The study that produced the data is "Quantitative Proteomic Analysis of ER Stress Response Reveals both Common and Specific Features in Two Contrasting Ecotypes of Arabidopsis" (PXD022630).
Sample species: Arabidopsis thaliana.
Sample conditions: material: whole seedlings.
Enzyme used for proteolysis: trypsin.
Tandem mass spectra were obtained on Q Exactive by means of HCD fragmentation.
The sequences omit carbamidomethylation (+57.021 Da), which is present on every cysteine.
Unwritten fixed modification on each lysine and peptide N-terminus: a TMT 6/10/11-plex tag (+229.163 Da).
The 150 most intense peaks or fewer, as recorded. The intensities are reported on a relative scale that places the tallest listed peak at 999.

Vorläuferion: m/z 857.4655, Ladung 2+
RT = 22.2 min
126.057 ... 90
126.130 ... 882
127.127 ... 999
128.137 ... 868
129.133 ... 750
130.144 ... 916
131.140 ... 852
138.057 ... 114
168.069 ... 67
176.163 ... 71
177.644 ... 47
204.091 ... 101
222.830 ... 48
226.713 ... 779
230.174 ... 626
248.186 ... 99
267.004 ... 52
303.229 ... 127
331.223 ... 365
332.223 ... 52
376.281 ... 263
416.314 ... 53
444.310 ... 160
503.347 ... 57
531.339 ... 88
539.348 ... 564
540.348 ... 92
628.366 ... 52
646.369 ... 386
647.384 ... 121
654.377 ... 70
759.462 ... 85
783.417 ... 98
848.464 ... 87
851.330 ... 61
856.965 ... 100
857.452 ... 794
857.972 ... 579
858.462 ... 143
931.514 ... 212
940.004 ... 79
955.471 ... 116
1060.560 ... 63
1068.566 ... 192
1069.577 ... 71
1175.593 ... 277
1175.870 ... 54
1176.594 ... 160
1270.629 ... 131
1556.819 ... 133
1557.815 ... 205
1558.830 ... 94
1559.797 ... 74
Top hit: TISDLGDEDYK
Chance of being right: 99%
Also possible: none in contention
Molecular formula: C69[13C]8H122N14[15N]2O27
Theoretical neutral mass: 1712.8874 Da
Precursor mass error: +16.9 ppm
Explained intensity: 71%
Bonds covered: 9 of 10
Protein: glucose-6-phosphate 1-epimerase (At5g57330, A0A178UC08)
Location: 255-265
Observed mass: 1712.916 Da
Order not fixed by the main ion series: G6-D7
Peak annotations:
y1: 376.281
y2: 539.348
y3: 654.377
y4: 783.417
y6: 955.471
y7: 1068.566
y9: 1270.629
b1: 331.223
b2: 444.310
b3: 531.339
b4: 646.369
b5: 759.462
b7: 931.514
b8: 1060.560
b9: 1175.593
b4-H2O: 628.366
a1: 303.229
a2: 416.314
a3: 503.347
prec-H2O++: 848.464
cleaved tag: 230.174
tag reporter: 126.130
tag reporter: 127.127
tag reporter: 128.137
tag reporter: 129.133
tag reporter: 130.144
tag reporter: 131.140
b1 M+1: 332.223
y2 M+1: 540.348
y7 M+1: 1069.577
b9 M+1: 1176.594